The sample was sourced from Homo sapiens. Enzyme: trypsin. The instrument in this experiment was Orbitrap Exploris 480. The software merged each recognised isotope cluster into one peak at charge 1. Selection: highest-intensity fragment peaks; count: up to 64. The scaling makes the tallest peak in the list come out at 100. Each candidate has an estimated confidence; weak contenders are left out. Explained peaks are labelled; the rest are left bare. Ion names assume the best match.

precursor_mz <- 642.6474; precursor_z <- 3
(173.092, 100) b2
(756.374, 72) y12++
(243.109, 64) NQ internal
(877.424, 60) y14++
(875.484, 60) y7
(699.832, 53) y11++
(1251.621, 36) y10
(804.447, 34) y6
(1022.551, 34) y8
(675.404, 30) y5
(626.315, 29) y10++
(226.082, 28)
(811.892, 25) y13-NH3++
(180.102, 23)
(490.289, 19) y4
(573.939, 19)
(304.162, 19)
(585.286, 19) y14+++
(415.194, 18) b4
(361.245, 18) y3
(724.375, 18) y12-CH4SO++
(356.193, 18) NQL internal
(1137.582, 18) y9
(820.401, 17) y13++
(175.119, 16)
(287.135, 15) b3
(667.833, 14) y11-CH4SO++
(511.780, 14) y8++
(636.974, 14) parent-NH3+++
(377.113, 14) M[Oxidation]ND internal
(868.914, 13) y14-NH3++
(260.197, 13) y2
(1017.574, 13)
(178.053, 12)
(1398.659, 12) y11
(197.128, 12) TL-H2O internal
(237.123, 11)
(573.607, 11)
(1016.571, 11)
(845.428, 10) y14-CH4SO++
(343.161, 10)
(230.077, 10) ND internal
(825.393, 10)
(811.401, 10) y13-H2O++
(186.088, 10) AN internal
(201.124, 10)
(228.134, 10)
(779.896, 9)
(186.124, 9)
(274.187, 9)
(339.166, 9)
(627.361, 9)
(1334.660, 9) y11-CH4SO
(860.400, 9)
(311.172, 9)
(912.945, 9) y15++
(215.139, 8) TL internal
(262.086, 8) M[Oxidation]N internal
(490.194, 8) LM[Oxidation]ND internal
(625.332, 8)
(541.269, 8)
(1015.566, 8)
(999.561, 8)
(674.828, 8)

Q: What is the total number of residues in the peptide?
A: 16 residues in total.

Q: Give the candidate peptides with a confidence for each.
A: TANQLM[Oxidation]NDFAEK[Carbamidomethyl]ETLK, fairly confident, 90%